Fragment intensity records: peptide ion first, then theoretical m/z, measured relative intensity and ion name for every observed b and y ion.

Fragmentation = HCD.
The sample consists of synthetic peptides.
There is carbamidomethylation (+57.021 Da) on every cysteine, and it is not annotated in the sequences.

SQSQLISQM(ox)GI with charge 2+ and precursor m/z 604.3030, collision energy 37
132.102 | 6 [y1]
189.123 | 15 [y2]
216.098 | 100 [b2]
303.130 | 9 [b3]
336.159 | 47 [y3]
431.188 | 13 [b4]
464.217 | 5 [y4]
544.273 | 14 [b5]
551.249 | 5 [y5]

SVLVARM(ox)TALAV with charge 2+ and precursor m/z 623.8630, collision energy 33
118.086 | 36 [y1]
187.108 | 81 [b2]
189.123 | 100 [y2]
300.192 | 50 [b3]
302.207 | 8 [y3]
387.221 | 5 [b7²⁺]
399.260 | 10 [b4]
437.744 | 23 [b8²⁺]
470.297 | 2 [b5]
473.263 | 19 [b9²⁺]
529.805 | 4 [b10²⁺]
626.398 | 5 [b6]
773.434 | 4 [b7]
777.429 | 5 [y7]
848.466 | 17 [y8]
874.482 | 9 [b8]
945.519 | 84 [b9]
947.534 | 16 [y9]
1058.603 | 51 [b10]
1060.618 | 12 [y10]
1129.640 | 12 [b11]

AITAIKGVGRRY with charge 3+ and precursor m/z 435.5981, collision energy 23
185.128 | 8 [b2]
286.176 | 1 [b3]
418.248 | 2 [y7²⁺]
474.791 | 5 [y8²⁺]
510.309 | 10 [y9²⁺]
560.833 | 100 [y10²⁺]
617.375 | 2 [y11²⁺]

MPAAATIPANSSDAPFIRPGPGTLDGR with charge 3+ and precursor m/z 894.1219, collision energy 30
229.101 | 4 [b2]
232.140 | 28 [y2]
300.138 | 11 [b3]
347.167 | 2 [y3]
371.175 | 8 [b4]
442.212 | 7 [b5]
543.260 | 8 [b6]
656.344 | 4 [b7]
691.881 | 3 [y13²⁺]
727.399 | 34 [y14²⁺]
828.429 | 1 [y16²⁺]
869.448 | 4 [y9]
871.945 | 2 [y17²⁺]
928.966 | 3 [y18²⁺]
964.485 | 2 [y19²⁺]
1013.011 | 100 [y20²⁺]
1069.553 | 10 [y21²⁺]
1120.077 | 17 [y22²⁺]
1155.595 | 12 [y23²⁺]
1191.114 | 7 [y24²⁺]
1226.633 | 7 [y25²⁺]
1275.159 | 2 [y26²⁺]
1453.791 | 2 [y14]

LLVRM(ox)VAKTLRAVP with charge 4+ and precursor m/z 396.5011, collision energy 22
116.071 | 20 [y1]
227.175 | 7 [b2]
419.920 | 3 [y11³⁺]
452.943 | 100 [y12³⁺]
456.955 | 5 [b12³⁺]
489.978 | 33 [b13³⁺]
490.638 | 92 [y13³⁺]
555.361 | 1 [y5]
656.409 | 3 [y6]

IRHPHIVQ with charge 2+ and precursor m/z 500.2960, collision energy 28
147.076 | 33 [y1]
246.145 | 38 [y2]
270.192 | 14 [b2]
321.185 | 84 [b5²⁺]
359.229 | 8 [y3]
377.727 | 100 [b6²⁺]
407.251 | 24 [b3]
427.261 | 74 [b7²⁺]
496.288 | 7 [y4]
593.341 | 18 [y5]
641.363 | 40 [b5]
730.399 | 7 [y6]
754.447 | 44 [b6]
853.516 | 18 [b7]

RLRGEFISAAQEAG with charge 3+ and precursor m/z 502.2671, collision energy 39
147.076 | 25 [y2]
306.682 | 12 [b5²⁺]
380.217 | 8 [b6²⁺]
426.294 | 1 [b3]
436.759 | 9 [b7²⁺]
480.275 | 52 [b8²⁺]
515.793 | 100 [b9²⁺]
551.312 | 69 [b10²⁺]
612.358 | 2 [b5]
615.341 | 57 [b11²⁺]
679.862 | 14 [b12²⁺]
872.510 | 2 [b7]
1030.579 | 3 [b9]
1101.616 | 5 [b10]

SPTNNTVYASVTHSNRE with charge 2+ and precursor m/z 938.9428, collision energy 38
148.060 | 5 [y1]
185.092 | 19 [b2]
286.140 | 12 [b3]
304.162 | 6 [y2]
400.183 | 13 [b4]
418.204 | 7 [y3]
505.237 | 24 [y4]
514.226 | 6 [b5]
615.273 | 8 [b6]
642.295 | 19 [y5]
743.343 | 33 [y6]
842.411 | 20 [y7]
929.444 | 42 [y8]
1000.481 | 57 [y9]
1163.544 | 100 [y10]
1262.612 | 40 [y11]
1363.660 | 23 [y12]
1477.703 | 11 [y13]

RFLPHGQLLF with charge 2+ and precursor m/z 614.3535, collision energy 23
166.086 | 4 [y1]
279.170 | 4 [y2]
392.254 | 2 [y3]
417.261 | 16 [b3]
418.730 | 21 [b7²⁺]
475.272 | 86 [b8²⁺]
514.314 | 1 [b4]
531.814 | 100 [b9²⁺]
577.334 | 2 [y5]
651.373 | 11 [b5]
708.394 | 2 [b6]
714.393 | 1 [y6]
811.446 | 11 [y7]
836.453 | 4 [b7]
949.537 | 4 [b8]

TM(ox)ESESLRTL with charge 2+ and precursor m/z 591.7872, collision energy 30
132.102 | 4 [y1]
233.150 | 7 [y2]
249.090 | 48 [b2]
378.133 | 17 [b3]
389.251 | 13 [y3]
465.165 | 4 [b4]
475.716 | 5 [b8²⁺]
502.335 | 7 [y4]
526.240 | 4 [b9²⁺]
541.263 | 10 [y9²⁺]
589.367 | 28 [y5]
594.208 | 2 [b5]
718.409 | 20 [y6]
805.441 | 52 [y7]
934.484 | 100 [y8]
950.425 | 3 [b8]
1081.519 | 3 [y9]

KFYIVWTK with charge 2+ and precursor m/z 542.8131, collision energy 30
147.113 | 55 [y1]
248.160 | 27 [y2]
276.171 | 18 [b2]
434.240 | 55 [y3]
439.234 | 9 [b3]
533.308 | 33 [y4]
552.318 | 5 [b4]
646.392 | 25 [y5]
651.386 | 11 [b5]
809.456 | 100 [y6]
837.466 | 9 [b6]
938.513 | 15 [b7]
956.524 | 85 [y7]